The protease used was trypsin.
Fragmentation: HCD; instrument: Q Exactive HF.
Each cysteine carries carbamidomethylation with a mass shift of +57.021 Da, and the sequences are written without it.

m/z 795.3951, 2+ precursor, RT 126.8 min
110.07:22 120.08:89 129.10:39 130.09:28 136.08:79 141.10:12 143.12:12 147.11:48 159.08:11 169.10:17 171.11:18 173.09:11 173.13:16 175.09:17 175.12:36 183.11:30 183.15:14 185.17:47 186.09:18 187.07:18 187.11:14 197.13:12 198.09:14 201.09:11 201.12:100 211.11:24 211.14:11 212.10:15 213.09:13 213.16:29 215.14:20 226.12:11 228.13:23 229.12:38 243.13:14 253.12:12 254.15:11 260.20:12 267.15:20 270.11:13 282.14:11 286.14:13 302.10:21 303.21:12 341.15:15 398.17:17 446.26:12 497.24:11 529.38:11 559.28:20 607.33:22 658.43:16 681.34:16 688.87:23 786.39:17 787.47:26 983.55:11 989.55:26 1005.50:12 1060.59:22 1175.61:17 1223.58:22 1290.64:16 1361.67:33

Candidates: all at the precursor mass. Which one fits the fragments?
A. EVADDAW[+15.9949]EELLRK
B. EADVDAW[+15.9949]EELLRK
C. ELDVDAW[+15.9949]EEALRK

Best fit: A

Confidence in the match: fairly confident
Fragment annotation: 129.10 (y1-H2O), 130.09 (y1-NH3), 147.11 (y1), 201.12 (a2), 211.11 (b2-H2O), 229.12 (b2), 282.14 (b3-H2O), 286.14 (int. VAD), 302.10 (int. ADD), 303.21 (y2), 529.38 (y4), 658.43 (y5), 681.34 (y11^2), 786.39 (precursor-H2O^2), 787.47 (y6), 989.55 (y7), 1060.59 (y8), 1175.61 (y9), 1290.64 (y10), 1361.67 (y11)